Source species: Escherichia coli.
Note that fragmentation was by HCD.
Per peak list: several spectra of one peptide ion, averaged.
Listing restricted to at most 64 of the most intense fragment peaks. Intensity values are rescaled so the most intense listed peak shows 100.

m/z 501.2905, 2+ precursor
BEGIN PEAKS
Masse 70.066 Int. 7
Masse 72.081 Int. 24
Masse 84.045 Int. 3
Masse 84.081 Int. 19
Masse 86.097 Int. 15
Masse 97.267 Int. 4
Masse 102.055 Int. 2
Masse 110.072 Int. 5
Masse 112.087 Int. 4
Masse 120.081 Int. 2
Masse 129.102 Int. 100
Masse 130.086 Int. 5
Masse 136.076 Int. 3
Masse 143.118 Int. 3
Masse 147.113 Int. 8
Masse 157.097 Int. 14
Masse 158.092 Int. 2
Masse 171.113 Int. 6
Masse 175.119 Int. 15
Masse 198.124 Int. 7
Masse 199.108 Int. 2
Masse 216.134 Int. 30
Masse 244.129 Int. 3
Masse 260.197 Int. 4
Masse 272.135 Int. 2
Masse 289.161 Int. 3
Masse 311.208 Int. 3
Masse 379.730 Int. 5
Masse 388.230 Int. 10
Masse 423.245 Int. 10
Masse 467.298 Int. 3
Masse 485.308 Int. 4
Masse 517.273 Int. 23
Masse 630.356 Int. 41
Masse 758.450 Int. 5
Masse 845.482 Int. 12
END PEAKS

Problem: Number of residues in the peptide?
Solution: The peptide has 9 residues.

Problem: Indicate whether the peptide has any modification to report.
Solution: The answer is no.

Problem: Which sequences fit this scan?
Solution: GVSKLEVNR
P(correct): 99%

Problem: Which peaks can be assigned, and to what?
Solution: 72.08 = Imm-V | 84.05 = Imm-E-H2O | 84.08 = Imm-K-NH3 | 86.10 = Imm-L/I | 102.06 = Imm-E | 112.09 = Imm-R-NH3 | 129.10 = a2 | 157.10 = b2 | 158.09 = y1-NH3 | 175.12 = y1 | 216.13 = a3 | 244.13 = b3 | 272.14 = y2-NH3 | 289.16 = y2 | 379.73 = y6 2+ | 388.23 = y3 | 423.25 = y7 2+ | 467.30 = b5-H2O | 485.31 = b5 | 517.27 = y4 | 630.36 = y5 | 758.45 = y6 | 845.48 = y7

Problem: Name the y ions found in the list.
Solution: y1, y2, y3, y4, y5, y6 and y7.

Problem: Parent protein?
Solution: Adenylosuccinate lyase (purB, P0AB89), residues 363 to 371.